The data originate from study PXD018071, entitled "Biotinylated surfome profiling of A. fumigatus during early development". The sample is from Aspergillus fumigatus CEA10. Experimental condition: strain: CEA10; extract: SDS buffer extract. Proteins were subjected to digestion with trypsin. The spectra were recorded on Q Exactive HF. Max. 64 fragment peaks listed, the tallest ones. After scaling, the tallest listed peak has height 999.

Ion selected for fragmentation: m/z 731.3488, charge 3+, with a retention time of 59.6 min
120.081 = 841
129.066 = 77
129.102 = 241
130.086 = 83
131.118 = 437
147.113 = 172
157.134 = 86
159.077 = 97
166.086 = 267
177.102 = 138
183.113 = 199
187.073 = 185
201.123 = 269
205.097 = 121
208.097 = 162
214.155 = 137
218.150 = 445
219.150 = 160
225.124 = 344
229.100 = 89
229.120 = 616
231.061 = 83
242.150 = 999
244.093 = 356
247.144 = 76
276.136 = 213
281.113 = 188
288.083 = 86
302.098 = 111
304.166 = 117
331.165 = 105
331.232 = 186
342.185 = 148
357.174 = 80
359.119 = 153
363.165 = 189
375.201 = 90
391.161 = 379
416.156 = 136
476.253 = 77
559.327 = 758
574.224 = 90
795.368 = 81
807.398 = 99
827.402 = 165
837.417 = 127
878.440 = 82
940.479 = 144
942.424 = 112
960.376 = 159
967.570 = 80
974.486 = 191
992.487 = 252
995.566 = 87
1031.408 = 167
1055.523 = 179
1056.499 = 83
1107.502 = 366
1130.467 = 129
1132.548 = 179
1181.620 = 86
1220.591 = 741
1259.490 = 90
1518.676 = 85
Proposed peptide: IDAGFVAGDDVSAHYDPMIAK (firm)
Monoisotopic mass: 2191.0256 Da | Mass error: -0.5 ppm | Share of listed intensity explained: 45% | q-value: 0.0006 | Order not fixed by the main ion series: I1-D2, A3-G4, F5-V6, A7-V11, S12-A13, P17-M18
Peak annotations: 147.113 (y1); 218.150 (y2); 331.232 (y3); 559.327 (y5); 837.417 (y7); 974.486 (y8); 1132.548 (y10); 795.368 (y15++); 229.120 (b2); 357.174 (b4); 1518.676 (b15); 129.102 (y1-H2O); 130.086 (y1-NH3); 201.123 (a2); 244.093 (internal-DAG); 276.136 (internal-AGF); 288.083 (internal-GDD); 304.166 (internal-GFV); 342.185 (internal-PMI); 359.119 (internal-AGDD); 375.201 (internal-AGFV); 391.161 (internal-DAGF); 416.156 (internal-HYD); 120.081 (immonium F)